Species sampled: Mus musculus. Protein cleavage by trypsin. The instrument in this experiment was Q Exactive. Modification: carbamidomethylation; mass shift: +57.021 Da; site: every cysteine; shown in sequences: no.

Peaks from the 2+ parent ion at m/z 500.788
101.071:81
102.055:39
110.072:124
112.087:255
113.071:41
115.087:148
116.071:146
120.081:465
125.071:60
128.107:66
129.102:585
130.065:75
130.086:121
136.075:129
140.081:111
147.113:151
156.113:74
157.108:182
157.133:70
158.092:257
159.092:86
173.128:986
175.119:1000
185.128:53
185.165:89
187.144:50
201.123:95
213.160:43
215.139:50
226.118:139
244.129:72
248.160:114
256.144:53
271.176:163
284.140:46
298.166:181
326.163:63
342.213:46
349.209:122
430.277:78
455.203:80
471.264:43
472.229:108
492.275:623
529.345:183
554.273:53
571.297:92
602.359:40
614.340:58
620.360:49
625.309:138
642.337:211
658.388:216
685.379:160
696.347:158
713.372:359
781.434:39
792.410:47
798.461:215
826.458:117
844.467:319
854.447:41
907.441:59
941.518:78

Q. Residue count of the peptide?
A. The peptide has 8 residues.

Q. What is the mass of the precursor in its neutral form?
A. 999.561 Da, the result of (m/z minus 1.00728) times 2.

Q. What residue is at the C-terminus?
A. R, arginine.

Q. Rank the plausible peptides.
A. RWEVAALR (prob. 0.99)

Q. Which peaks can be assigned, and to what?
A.
m/z 102.055: imm(E)
m/z 112.087: imm(R-17)
m/z 157.108: y1-18
m/z 157.133: AL-28 internal
m/z 158.092: y1-17
m/z 159.092: imm(W)
m/z 175.119: y1
m/z 185.128: AL internal
m/z 271.176: y2-17
m/z 326.163: b2-17
m/z 342.213: y3-17
m/z 430.277: y4
m/z 455.203: b3-17
m/z 472.229: b3
m/z 492.275: precursor-17^2
m/z 529.345: y5
m/z 554.273: b4-17
m/z 571.297: b4
m/z 614.340: a5
m/z 625.309: b5-17
m/z 642.337: b5
m/z 658.388: y6
m/z 685.379: a6
m/z 696.347: b6-17
m/z 713.372: b6
m/z 798.461: a7
m/z 826.458: b7
m/z 844.467: y7

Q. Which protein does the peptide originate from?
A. Cytochrome b-c1 complex subunit 2, mitochondrial (Uqcrc2, Q9DB77), residues 148 to 155.

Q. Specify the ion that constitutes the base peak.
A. The ion at m/z 175.119 is y1, corresponding to the last residue (R), charge 1+.